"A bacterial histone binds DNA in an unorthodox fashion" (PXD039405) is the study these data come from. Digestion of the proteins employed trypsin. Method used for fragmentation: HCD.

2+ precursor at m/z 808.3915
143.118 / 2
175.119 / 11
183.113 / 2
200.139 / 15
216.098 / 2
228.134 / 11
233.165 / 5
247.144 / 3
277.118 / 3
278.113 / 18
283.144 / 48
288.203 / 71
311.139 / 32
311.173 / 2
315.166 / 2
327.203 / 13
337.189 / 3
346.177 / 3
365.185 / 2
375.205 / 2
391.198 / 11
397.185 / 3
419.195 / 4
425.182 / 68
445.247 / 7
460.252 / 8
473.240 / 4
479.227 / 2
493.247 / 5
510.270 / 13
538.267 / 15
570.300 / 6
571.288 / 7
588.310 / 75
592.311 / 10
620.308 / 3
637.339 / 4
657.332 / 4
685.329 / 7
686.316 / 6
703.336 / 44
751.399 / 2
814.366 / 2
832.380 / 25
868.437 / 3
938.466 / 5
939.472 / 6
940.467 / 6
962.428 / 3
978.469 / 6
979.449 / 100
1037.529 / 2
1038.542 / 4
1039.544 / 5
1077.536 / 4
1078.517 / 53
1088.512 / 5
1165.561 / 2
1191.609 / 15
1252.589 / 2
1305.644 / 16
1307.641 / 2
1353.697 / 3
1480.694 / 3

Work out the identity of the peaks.
175.119 -> y1 +R | 288.203 -> y2 +L | 460.252 -> y4 +GD | 588.310 -> y5 +Q | 703.336 -> y6 +N(+0.98) | 832.380 -> y7 +E | 979.449 -> y8 +F | 1078.517 -> y9 +V | 1191.609 -> y10 +L | 1305.644 -> y11 +N | 311.139 -> b2 +FY | 425.182 -> b3 +N | 538.267 -> b4 +L | 637.339 -> b5 +V | 570.300 -> y5-H2O | 571.288 -> y5-NH3 | 685.329 -> y6-H2O | 686.316 -> y6-NH3 | 814.366 -> y7-H2O | 962.428 -> y8-NH3 | 620.308 -> b5-NH3 | 283.144 -> a2 | 397.185 -> a3 | 510.270 -> a4 | 200.139 -> NL-CO internal | 228.134 -> NL internal | 247.144 -> VF internal | 277.118 -> FE internal | 278.113 -> YN internal | 327.203 -> NLV internal | 391.198 -> YNL internal

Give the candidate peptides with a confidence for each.
FYNLVFEN(+0.98)QGDLR
Conf.: 99%